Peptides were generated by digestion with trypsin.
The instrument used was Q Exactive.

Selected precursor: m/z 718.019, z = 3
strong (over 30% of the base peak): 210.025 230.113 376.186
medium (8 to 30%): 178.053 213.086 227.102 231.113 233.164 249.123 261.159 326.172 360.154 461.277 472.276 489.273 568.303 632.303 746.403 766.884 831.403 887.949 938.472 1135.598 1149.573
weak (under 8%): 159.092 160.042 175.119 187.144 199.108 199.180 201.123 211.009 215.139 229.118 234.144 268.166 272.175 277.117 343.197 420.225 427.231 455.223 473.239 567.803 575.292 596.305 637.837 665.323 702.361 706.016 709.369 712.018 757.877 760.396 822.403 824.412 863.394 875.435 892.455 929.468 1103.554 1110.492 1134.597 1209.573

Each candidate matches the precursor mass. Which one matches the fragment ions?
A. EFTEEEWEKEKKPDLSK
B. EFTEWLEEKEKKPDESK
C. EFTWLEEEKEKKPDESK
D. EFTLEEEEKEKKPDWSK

Choice D, EFTLEEEEKEKKPDWSK.

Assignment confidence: 0.99
Interpreted peaks: immonium W (159.09) | y2 (234.14) | a2 (249.12) | b2 (277.12) | b3-H2O (360.15) | y3 (420.23) | b4-H2O (473.24) | y5 (632.30) | y10(2+) (637.84) | y11(2+) (702.36) | parent-H2O(3+) (712.02) | y12-H2O(2+) (757.88) | y6 (760.40) | y12(2+) (766.88) | y13-H2O(2+) (822.40) | y13(2+) (831.40) | y14(2+) (887.95) | y15-H2O(2+) (929.47) | y15(2+) (938.47)